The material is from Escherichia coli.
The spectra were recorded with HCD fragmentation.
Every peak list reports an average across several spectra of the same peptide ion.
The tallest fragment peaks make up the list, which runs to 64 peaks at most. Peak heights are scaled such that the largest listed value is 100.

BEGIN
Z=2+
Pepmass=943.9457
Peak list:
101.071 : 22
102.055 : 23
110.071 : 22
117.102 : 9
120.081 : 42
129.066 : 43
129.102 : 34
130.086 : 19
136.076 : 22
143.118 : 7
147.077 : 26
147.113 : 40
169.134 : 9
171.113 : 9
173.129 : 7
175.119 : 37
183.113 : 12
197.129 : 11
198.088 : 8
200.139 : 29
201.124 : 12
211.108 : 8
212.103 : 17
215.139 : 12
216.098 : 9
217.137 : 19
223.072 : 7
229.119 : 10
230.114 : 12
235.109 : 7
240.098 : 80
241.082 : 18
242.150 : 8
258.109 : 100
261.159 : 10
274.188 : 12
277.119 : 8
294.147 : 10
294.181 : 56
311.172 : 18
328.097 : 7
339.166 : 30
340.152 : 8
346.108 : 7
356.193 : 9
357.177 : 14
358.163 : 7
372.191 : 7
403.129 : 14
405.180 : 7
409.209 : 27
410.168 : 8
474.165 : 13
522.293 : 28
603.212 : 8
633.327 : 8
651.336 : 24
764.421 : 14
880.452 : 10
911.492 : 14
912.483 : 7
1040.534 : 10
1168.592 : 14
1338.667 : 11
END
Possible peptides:
#1 EQVQSM[Oxidation]GAEFLELDFK, probability 0.99
Calculated monoisotopic mass: 1885.8768 Da | Bond coverage: 11 of 15 | From protein: NAD(P) transhydrogenase subunit alpha (pntA, P07001) | Protein positions: 202-217 | Taxon: Escherichia coli | Order not shown by the fragments: E1-Q2, Q4-M6, G7-A8
Peaks accounted for:
147.113 y1 +K
294.181 y2 +F
409.209 y3 +D
522.293 y4 +L
651.336 y5 +E
764.421 y6 +L
911.492 y7 +F
1040.534 y8 +E
1168.592 y10 +GA
258.109 b2 +EQ
357.177 b3 +V
129.102 y1-H2O
130.086 y1-NH3
633.327 y5-H2O
1338.667 y12-CH4SO
240.098 b2-H2O
241.082 b2-NH3
339.166 b3-H2O
340.152 b3-NH3
102.055 a1
230.114 a2
129.066 int GA
198.088 int QS-H2O
201.124 int LD-CO
216.098 int QS
229.119 int LD
261.159 int FL
277.119 int EF
356.193 int QVQ
358.163 int ELD
405.180 int GAEF
101.071 Q immonium
120.081 F immonium
912.483 y7 iso1